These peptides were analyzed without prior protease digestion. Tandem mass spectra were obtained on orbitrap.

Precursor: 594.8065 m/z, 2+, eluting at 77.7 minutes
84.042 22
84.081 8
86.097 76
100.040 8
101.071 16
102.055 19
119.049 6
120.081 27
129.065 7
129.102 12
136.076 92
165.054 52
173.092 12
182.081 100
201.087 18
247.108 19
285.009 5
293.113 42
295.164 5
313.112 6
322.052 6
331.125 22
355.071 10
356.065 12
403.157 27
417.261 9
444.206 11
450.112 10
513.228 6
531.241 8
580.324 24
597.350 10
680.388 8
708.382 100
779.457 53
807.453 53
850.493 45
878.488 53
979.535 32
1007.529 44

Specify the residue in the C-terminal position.
Tyrosine, i.e. Y.

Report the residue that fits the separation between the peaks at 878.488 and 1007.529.
Delta = 129.041; match: glutamate (E) (residue mass 129.043).

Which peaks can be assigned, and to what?
86.10 immonium L/I; 101.07 immonium Q; 102.06 immonium E; 120.08 immonium F; 136.08 immonium Y; 173.09 int(AE-CO); 182.08 y1; 201.09 int(AE); 293.11 y2-H2O; 417.26 b3; 580.32 b4; 680.39 a5; 708.38 b5; 779.46 a6; 807.45 b6; 850.49 a7; 878.49 b7; 979.54 a8; 1007.53 b8

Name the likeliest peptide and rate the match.
RLFYQVAEY [99%]